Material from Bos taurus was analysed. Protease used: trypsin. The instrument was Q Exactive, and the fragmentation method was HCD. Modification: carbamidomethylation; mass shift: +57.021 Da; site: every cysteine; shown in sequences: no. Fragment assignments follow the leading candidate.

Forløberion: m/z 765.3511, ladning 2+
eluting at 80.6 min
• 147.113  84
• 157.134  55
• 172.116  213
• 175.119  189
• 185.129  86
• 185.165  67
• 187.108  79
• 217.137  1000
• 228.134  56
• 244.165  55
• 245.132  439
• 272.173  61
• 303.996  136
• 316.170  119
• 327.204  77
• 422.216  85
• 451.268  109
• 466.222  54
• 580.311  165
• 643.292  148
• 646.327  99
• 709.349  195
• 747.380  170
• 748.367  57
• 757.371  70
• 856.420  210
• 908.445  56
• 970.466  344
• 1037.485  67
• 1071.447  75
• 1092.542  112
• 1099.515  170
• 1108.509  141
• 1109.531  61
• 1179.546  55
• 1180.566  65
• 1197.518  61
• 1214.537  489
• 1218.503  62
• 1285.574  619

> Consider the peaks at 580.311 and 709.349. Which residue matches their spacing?
The gap is 129.038, which matches glutamate (E), residue mass 129.043.

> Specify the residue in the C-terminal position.
Arginine (R)

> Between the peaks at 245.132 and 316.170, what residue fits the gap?
The observed gap, 71.038, agrees with the residue mass of alanine (A), 71.037.

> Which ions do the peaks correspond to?
y1	175.119
y3	451.268
y4	580.311
y5	709.349
y6	856.420
y7	970.466
y8	1099.515
y9	1214.537
y10	1285.574
y10++	643.292
b2	245.132
b3	316.170
y9-NH3	1197.518
a2	217.137
LA-CO internal	157.134
LA internal	185.129

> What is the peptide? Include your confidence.
MLAN[+0.9840]ENFEEYLR, probability 0.99

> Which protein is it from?
Retinol-binding protein 1 (RBP1, P02694), residues 11 to 22 (not unique: other genes encoding it, 1).

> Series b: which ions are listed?
b2 and b3.